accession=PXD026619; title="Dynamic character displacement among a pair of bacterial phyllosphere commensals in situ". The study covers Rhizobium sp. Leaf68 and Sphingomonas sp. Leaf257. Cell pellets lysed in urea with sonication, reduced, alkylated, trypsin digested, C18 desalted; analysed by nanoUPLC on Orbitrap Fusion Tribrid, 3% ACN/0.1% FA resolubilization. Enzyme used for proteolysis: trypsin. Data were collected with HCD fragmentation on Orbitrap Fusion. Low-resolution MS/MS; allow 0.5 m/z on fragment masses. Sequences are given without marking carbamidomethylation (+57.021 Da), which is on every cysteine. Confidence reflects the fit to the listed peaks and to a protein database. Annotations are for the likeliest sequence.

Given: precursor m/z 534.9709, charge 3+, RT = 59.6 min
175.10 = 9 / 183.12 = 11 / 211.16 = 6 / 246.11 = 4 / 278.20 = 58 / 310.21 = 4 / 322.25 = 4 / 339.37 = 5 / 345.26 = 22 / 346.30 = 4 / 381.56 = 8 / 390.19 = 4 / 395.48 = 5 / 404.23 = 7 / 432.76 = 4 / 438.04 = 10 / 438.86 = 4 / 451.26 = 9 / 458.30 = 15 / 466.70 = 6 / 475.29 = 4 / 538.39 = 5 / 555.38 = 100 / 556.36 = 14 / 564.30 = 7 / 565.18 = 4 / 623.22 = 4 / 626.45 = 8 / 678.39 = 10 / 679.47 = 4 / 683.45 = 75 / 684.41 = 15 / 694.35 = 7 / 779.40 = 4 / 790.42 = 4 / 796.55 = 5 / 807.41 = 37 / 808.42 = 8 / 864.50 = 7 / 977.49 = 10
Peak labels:
- 175.10: y1+
- 246.11: y2+
- 345.26: y3+
- 458.30: y4+
- 555.38: y5+
- 278.20: y5++
- 626.45: y6+
- 683.45: y7+
- 796.55: y8+
- 322.25: b3+
- 451.26: b4+
- 564.30: b5+
- 678.39: b6+
- 807.41: b7+
- 404.23: b7++
- 977.49: b9+
- 538.39: y5-NH3+
- 790.42: b7-NH3+
- 556.36: y5+ isotope
- 684.41: y7+ isotope
- 808.42: b7+ isotope
ID: IAHELNELGAPIVAR
Posterior probability: 0.99
Not ruled out: nothing close
Modifications: none
Precursor mass error: +1.2 ppm
Share of listed intensity explained: 80%
Bond coverage: 12 of 14
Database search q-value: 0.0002
Protein: Serine O-acetyltransferase (N4G62_07560, A0ABU5LPN2)
Observed mass: 1601.891 Da
Order not fixed by the main ion series: I1-H3